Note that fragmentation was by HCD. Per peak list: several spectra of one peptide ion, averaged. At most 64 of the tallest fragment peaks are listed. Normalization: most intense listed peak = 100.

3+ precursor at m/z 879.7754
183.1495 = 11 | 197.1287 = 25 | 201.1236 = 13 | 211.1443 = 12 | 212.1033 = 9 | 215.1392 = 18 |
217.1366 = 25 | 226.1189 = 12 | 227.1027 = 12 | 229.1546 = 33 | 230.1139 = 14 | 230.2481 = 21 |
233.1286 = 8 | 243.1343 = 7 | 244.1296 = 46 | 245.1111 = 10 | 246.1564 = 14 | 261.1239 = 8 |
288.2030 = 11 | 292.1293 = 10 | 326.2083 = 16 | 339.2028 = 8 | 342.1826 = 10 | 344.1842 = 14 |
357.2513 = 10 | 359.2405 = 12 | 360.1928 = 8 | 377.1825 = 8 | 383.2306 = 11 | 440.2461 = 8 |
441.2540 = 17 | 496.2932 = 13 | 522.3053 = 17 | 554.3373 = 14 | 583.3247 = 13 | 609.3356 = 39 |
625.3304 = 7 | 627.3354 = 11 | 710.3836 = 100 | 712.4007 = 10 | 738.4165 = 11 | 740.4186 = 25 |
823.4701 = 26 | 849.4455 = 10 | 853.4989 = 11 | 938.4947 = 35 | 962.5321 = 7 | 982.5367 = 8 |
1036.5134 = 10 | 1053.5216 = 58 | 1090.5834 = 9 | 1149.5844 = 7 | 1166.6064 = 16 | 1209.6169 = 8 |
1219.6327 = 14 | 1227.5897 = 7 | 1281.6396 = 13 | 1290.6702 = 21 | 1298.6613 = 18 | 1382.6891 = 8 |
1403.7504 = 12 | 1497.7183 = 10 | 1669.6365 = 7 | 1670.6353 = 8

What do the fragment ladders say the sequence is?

Precursor: m/z 879.7754; charge: 3+; neutral mass: 2636.304 Da.

y series, reading in from the C-terminus, initial value water plus a proton (19.018):
y2 246.1564: +227.1386 = a gap (could be A + R, or L/I + N, or Q + V, in either order)
y3 359.2405: +113.0841 = L/I
y4 522.3053: +163.0648 = Y
y5 609.3356: +87.0303 = S
y6 710.3836: +101.0480 = T
y7 823.4701: +113.0865 = L/I
y8 938.4947: +115.0246 = D
y9 1053.5216: +115.0269 = D
y10 1166.6064: +113.0848 = L/I
y11 1281.6396: +115.0332 = D
y12 1382.6891: +101.0495 = T
y13 1497.7183: +115.0292 = D
The last y ion falls 1139.59 short of MH+, which corresponds to a gap that this step does not resolve

The b ions, taken from the N-terminus, build up from a proton (1.007):
b ion 342.1826: +341.1753 = a gap that this step does not resolve
b ion 441.2540: +99.0714 = V
b ion 554.3373: +113.0833 = L/I
b ion 740.4186: +186.0813 = W
b ion 853.4989: +113.0803 = L/I
b ion 982.5367: +129.0378 = E

Across the two ladders, b 982.5367 to the complement of y 1497.7183: 158.06 = a gap (could be A + S, or G + T, in either order)

From these steps alone: [gap 341.1753]VLWLE[gap 158.06]DTDLDDLTSYL[gap 227.1386]. L is written for L/I.

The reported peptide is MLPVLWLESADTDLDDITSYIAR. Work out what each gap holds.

MLP accounts for the 341.1753 gap (calc. 341.177).
SA accounts for the 158.06 gap (calc. 158.069).
AR accounts for the 227.1386 gap (calc. 227.138).
The whole peptide comes to 2636.304 Da, against 2636.304 measured.

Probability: 0.99
Matched peaks: 183.1495 is internal LP-CO, 197.1287 is internal PV, 211.1443 is internal LP, 215.1392 is internal IT, 217.1366 is a(2), 243.1343 is internal LE, 246.1564 is y(2), 342.1826 is b(3), 359.2405 is y(3), 441.2540 is b(4), 496.2932 is internal PVLW, 522.3053 is y(4), 554.3373 is b(5), 609.3356 is y(5), 710.3836 is y(6), 738.4165 is internal PVLWLE, 740.4186 is b(6), 823.4701 is y(7), 853.4989 is b(7), 938.4947 is y(8), 982.5367 is b(8), 1053.5216 is y(9), 1149.5844 is y(10)-NH3, 1166.6064 is y(10), 1281.6396 is y(11), 1382.6891 is y(12), 1497.7183 is y(13)